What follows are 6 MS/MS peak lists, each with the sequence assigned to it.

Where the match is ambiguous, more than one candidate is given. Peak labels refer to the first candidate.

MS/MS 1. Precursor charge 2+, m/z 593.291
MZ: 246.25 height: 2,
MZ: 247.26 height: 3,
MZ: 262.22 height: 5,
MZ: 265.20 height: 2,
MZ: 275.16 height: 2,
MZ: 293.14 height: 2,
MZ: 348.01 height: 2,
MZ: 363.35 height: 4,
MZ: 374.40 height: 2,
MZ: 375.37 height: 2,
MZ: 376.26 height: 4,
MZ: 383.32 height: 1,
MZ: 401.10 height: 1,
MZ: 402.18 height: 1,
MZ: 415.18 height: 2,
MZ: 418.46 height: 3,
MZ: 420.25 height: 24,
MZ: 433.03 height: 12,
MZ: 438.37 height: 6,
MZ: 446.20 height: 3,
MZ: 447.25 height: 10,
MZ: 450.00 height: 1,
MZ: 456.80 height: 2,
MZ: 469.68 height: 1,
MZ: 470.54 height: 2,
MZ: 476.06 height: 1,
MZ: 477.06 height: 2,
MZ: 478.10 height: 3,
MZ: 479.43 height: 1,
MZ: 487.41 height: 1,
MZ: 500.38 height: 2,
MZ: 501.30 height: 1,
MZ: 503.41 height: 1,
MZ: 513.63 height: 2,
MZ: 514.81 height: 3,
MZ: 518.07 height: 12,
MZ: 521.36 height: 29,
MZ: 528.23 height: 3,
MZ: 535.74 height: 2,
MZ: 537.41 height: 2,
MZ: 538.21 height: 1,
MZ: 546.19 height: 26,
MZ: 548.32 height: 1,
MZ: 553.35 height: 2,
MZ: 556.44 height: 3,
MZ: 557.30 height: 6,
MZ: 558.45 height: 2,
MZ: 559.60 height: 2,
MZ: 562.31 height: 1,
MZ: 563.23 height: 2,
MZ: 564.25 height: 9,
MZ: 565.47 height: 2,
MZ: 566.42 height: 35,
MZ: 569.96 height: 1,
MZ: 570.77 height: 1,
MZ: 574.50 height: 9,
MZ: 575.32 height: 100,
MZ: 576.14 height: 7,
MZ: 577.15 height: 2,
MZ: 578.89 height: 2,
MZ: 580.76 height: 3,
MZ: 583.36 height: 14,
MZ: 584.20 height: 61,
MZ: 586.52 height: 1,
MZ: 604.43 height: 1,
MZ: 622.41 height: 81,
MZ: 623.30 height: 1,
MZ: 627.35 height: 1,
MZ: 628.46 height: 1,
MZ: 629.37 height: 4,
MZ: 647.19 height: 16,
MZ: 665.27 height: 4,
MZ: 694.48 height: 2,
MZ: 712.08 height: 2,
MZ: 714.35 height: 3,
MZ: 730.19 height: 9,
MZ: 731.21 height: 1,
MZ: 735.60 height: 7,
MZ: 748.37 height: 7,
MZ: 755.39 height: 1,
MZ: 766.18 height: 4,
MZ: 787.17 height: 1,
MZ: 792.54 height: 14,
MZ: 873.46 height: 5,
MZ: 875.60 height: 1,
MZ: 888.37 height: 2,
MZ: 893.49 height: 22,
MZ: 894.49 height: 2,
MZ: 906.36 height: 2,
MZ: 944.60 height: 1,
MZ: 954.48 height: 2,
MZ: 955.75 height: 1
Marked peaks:
* 262.22 = y_2
* 363.35 = y_3
* 420.25 = y_4
* 521.36 = y_5
* 622.41 = y_6
* 735.60 = y_7
* 792.54 = y_8
* 893.49 = y_9
* 447.25 = y_9²⁺
* 293.14 = b_2
* 564.25 = b_5
* 665.27 = b_6
* 376.26 = b_3-H2O
* 748.37 = b_7-H2O
* 265.20 = a_2
* 584.20 = precursor-H2O²⁺
* 623.30 = y_6+i
* 894.49 = y_9+i
Call: Q(deam)YTGLTTGTSR - firm, 99%

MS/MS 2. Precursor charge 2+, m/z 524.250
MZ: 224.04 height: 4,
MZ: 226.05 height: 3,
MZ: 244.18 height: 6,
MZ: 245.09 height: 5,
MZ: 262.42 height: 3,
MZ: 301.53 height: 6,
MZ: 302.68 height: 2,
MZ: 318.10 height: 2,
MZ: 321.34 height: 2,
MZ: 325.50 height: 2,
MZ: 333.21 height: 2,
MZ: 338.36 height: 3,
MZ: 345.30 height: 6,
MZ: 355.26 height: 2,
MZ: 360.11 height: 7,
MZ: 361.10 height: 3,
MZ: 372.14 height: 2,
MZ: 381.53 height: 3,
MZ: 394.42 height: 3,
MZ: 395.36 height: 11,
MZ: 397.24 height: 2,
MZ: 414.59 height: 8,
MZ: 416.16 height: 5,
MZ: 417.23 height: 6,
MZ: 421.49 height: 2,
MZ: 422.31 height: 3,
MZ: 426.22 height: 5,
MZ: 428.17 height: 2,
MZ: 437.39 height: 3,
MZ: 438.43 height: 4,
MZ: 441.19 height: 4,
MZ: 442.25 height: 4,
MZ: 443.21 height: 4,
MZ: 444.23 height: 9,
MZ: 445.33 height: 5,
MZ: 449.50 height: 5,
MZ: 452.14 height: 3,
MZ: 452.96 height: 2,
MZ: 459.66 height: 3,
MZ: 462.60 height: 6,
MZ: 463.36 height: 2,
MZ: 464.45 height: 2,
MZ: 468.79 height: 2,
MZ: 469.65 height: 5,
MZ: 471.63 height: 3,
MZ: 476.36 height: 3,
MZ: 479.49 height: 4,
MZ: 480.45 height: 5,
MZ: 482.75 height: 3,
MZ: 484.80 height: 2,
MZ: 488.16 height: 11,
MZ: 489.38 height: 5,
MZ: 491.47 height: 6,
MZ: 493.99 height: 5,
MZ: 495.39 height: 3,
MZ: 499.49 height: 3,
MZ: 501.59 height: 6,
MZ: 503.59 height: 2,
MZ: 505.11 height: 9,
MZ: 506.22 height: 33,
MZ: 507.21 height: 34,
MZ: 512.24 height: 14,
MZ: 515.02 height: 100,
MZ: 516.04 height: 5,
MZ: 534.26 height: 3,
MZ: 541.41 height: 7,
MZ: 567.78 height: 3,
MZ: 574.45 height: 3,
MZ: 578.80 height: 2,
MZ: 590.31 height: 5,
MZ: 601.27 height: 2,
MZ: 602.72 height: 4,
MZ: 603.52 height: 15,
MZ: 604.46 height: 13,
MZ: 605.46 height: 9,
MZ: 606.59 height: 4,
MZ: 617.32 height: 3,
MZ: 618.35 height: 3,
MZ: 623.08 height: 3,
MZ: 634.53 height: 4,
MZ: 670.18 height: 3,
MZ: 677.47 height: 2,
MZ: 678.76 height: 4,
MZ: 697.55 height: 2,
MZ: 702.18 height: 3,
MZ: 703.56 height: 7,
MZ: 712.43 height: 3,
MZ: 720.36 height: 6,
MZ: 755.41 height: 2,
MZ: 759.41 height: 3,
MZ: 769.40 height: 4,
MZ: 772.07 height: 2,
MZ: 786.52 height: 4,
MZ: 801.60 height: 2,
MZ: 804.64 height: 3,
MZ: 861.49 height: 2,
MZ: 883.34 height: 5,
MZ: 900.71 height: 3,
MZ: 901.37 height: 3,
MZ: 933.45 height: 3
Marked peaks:
* 604.46 = y_5
* 703.56 = y_6
* 804.64 = y_7
* 244.18 = b_3
* 345.30 = b_4
* 444.23 = b_5
* 515.02 = precursor-H2O²⁺
Call: AGDTVDNLN(deam)K - good, 90% / AGDTVDN(deam)LNK - speculative, 5%
The peaks do not settle the modification site.

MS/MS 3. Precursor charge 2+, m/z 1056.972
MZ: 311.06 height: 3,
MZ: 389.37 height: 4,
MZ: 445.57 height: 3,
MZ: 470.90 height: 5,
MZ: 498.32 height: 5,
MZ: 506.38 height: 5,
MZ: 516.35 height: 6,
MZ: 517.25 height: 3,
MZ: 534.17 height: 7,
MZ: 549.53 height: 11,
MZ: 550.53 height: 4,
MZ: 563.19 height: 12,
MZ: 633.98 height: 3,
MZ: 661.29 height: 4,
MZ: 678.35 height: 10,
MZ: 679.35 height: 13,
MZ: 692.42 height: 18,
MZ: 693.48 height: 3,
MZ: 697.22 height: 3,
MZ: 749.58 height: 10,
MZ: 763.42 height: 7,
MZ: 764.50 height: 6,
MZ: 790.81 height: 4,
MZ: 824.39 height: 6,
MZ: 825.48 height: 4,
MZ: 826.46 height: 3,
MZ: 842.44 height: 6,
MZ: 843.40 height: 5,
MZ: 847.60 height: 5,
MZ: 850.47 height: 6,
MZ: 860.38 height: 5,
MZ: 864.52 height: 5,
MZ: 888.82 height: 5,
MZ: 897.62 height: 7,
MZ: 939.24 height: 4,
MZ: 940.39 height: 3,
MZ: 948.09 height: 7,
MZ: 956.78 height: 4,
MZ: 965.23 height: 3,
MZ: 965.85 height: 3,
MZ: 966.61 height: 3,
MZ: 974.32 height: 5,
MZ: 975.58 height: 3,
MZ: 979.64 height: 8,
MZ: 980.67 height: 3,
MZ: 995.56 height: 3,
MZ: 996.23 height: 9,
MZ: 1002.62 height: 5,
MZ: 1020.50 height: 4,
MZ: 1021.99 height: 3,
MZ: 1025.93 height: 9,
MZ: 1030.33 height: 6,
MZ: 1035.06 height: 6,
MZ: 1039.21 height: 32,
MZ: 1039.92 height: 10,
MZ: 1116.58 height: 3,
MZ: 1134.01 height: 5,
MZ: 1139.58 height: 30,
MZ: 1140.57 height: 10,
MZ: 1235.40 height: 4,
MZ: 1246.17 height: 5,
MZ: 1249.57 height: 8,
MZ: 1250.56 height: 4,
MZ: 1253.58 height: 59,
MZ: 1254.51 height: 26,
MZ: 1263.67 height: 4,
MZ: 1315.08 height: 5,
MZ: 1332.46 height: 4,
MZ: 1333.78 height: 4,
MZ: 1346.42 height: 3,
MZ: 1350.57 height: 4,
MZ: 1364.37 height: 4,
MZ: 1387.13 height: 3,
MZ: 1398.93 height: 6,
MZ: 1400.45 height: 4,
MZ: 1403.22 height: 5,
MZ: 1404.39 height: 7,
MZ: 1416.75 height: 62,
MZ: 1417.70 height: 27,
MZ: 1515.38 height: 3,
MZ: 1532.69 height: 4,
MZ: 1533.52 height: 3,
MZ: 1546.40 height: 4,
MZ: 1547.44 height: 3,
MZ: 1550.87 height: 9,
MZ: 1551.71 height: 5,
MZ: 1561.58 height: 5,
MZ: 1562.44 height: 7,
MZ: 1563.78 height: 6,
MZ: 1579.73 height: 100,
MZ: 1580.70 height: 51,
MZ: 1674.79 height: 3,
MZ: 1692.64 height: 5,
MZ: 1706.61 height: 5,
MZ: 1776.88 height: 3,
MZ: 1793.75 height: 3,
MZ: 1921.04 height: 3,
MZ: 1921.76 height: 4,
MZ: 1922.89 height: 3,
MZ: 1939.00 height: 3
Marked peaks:
* 389.37 = y_3
* 563.19 = y_4
* 692.42 = y_5
* 763.42 = y_6
* 864.52 = y_7
* 979.64 = y_8
* 1139.58 = y_9
* 1253.58 = y_10
* 1416.75 = y_11
* 1579.73 = y_12
* 948.09 = y_15²⁺
* 1249.57 = b_10
* 1350.57 = b_11
* 1550.87 = b_13
* 1939.00 = b_16
* 1674.79 = y_13-H2O
* 1776.88 = y_14-NH3
* 516.35 = b_5-H2O
* 679.35 = b_6-H2O
* 842.44 = b_7-H2O
* 1116.58 = b_9-H2O
* 1532.69 = b_13-H2O
* 506.38 = a_5
* 693.48 = y_5+i
* 980.67 = y_8+i
* 1140.57 = y_9+i
* 1250.56 = b_10+i
* 1254.51 = y_10+i
* 1417.70 = y_11+i
* 1533.52 = b_13-H2O+i
* 1551.71 = b_13+i
* 1580.70 = y_12+i
Call: FATTIYYNC(cam)DTAEC(pam)TLR - good, 90%

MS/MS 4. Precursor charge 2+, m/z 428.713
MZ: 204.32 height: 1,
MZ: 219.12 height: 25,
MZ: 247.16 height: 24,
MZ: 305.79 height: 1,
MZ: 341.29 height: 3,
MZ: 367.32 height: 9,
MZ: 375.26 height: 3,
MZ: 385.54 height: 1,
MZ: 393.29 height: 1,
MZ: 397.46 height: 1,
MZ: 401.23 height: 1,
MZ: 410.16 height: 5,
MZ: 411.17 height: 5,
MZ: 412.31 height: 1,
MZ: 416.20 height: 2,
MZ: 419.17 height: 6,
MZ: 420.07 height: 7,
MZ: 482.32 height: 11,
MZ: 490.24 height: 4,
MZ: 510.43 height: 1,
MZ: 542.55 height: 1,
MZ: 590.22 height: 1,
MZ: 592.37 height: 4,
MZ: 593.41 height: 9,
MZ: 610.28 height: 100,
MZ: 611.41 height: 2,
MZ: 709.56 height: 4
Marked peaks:
* 367.32 = y_3
* 482.32 = y_4
* 610.28 = y_5
* 709.56 = y_6
* 247.16 = b_2
* 375.26 = b_3
* 490.24 = b_4
* 592.37 = y_5-H2O
* 593.41 = y_5-NH3
* 219.12 = a_2
* 611.41 = y_5+i
Call: FVQDYGK - firm, 99%

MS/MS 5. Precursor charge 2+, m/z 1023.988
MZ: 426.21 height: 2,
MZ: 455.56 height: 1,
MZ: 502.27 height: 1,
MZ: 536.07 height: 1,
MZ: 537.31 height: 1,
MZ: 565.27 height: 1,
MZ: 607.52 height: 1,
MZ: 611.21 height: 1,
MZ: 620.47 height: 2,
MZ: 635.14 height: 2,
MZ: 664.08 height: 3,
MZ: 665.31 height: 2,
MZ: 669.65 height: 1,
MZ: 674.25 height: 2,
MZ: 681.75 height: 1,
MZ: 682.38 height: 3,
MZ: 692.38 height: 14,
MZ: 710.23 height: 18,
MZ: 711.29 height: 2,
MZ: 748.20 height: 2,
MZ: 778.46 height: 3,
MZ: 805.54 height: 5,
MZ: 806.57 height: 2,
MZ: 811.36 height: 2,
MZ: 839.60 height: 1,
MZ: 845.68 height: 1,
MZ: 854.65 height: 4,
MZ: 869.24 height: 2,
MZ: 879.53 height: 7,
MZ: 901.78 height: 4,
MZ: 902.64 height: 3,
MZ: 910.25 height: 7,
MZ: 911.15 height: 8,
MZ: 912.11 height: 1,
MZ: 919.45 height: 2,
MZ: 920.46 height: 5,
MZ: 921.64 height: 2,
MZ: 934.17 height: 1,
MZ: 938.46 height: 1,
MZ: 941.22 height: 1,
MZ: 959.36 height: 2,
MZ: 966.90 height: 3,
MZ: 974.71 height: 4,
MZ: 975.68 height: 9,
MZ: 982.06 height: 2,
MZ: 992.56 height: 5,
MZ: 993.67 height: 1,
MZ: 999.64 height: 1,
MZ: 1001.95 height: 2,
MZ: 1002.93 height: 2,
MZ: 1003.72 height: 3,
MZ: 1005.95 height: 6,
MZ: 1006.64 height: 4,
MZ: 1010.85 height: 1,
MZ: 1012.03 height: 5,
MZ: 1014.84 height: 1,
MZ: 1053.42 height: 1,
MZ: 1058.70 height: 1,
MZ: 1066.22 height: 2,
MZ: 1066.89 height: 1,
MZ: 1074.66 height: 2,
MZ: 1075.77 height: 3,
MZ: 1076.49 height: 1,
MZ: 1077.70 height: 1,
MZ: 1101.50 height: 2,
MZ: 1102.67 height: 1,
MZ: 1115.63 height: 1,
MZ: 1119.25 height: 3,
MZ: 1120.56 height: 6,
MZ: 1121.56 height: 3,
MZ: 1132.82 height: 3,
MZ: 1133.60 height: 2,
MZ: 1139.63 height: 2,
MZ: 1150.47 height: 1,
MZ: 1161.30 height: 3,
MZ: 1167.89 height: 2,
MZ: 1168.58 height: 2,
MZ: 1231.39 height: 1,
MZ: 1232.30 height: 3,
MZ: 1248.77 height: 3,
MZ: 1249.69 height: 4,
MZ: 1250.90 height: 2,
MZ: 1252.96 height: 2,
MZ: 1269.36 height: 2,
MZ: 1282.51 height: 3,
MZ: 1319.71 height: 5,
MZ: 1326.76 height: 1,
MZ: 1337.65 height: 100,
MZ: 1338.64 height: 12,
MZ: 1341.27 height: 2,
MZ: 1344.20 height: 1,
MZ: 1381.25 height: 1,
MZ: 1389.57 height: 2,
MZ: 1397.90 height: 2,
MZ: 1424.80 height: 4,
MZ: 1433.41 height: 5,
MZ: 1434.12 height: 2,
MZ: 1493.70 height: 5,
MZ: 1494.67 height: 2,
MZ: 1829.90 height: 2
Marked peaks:
* 778.46 = y_8
* 879.53 = y_9
* 992.56 = y_10
* 1139.63 = y_11
* 1337.65 = y_13
* 1493.70 = y_15
* 710.23 = b_7
* 1829.90 = b_18
* 975.68 = y_10-NH3
* 1319.71 = y_13-H2O
* 692.38 = b_7-H2O
* 682.38 = a_7
* 711.29 = b_7+i
* 993.67 = y_10+i
* 1338.64 = y_13+i
* 1494.67 = y_15+i
Call: YFDGAGVPTFLTGTSEADAK - firm, 99%

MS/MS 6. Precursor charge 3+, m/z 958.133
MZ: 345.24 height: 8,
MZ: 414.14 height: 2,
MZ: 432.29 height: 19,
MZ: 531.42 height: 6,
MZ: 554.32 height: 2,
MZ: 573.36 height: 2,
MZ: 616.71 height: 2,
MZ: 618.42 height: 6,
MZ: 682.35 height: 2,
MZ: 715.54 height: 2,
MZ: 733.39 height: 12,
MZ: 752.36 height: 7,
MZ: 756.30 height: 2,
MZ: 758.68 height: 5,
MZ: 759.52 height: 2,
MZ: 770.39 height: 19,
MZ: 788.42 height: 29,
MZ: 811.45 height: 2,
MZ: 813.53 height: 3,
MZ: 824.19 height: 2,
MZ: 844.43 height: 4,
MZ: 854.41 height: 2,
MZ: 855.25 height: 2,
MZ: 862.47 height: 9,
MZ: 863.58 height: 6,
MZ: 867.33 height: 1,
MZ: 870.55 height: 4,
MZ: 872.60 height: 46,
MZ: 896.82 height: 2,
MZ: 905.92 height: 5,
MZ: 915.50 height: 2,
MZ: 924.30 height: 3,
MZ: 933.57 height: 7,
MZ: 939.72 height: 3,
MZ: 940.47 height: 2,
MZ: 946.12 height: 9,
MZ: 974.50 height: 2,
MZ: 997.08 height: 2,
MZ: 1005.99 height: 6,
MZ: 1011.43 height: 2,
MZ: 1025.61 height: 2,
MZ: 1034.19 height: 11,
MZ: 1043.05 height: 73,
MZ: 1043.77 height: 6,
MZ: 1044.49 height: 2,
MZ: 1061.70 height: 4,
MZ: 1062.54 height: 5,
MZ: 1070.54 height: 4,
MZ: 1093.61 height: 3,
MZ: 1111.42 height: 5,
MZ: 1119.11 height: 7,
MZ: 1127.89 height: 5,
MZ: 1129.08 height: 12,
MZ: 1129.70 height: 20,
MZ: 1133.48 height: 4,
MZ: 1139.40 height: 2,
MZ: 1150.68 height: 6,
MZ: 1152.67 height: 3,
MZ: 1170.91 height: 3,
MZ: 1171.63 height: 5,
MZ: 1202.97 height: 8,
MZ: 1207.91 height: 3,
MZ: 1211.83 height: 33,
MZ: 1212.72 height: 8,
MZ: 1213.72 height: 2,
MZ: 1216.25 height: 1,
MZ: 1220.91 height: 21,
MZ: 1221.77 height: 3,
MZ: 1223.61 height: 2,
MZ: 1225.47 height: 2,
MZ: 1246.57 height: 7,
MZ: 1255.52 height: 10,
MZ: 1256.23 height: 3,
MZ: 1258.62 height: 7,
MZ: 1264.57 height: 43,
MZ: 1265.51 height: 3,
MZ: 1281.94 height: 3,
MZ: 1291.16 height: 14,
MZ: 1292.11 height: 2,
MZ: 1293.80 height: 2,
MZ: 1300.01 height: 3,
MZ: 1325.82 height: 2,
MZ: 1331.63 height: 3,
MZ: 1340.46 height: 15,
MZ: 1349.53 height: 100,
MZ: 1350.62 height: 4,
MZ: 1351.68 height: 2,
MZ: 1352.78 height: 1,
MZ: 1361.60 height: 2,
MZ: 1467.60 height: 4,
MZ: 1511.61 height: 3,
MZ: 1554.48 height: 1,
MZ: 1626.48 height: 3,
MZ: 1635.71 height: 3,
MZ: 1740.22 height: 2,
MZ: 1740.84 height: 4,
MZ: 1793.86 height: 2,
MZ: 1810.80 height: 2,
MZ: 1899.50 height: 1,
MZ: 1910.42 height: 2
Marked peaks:
* 345.24 = y_3
* 432.29 = y_4
* 531.42 = y_5
* 618.42 = y_6
* 733.39 = y_7
* 862.47 = y_8
* 933.57 = y_9
* 1062.54 = y_10
* 1133.48 = y_11
* 1246.57 = y_12
* 1361.60 = y_13
* 872.60 = y_17²⁺
* 946.12 = y_18²⁺
* 1043.05 = y_20²⁺
* 1093.61 = y_21²⁺
* 1150.68 = y_23²⁺
* 1258.62 = y_25²⁺
* 573.36 = b_6
* 788.42 = b_9
* 1129.70 = b_12
* 870.55 = b_18²⁺
* 905.92 = b_19²⁺
* 1005.99 = b_21²⁺
* 1070.54 = b_22²⁺
* 1171.63 = b_24²⁺
* 1220.91 = b_25²⁺
* 1264.57 = b_26²⁺
* 1349.53 = b_28²⁺
* 844.43 = y_8-H2O
* 915.50 = y_9-H2O
* 1044.49 = y_10-H2O
* 1034.19 = y_20-H2O²⁺
* 770.39 = b_9-H2O
* 997.08 = b_21-H2O²⁺
* 1061.70 = b_22-H2O²⁺
* 1119.11 = b_23-H2O²⁺
* 1211.83 = b_25-H2O²⁺
* 1255.52 = b_26-H2O²⁺
* 1291.16 = b_27-H2O²⁺
* 1340.46 = b_28-H2O²⁺
* 863.58 = y_8+i
Call: GTVVTDGGTPPFPN(deam)GIDIAEAEDSVSAVR - good, 90%

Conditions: The sample under study is from Verticillium longisporum. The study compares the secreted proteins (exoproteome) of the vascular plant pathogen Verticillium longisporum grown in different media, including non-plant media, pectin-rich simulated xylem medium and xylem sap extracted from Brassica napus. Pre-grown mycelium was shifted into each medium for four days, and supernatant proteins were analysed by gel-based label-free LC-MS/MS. Supernatant proteins precipitated with TCA/acetone, separated by 12% SDS-PAGE, lanes cut into ten slices, in-gel trypsin digestion; C18 PepMap nano-LC with LTQ Velos Pro MS/MS; Proteome Discoverer Sequest/Mascot search, spectral counting. Conditions of this sample: strain: Vl43; material: culture supernatant (exoproteome); medium: simulated xylem medium; time: 4 days in test medium after 4 days pre-culture. Digestion protease: trypsin. Instrument: LTQ Orbitrap Velos; fragmentation: CID. Expect fragment mass errors of up to 0.5 m/z.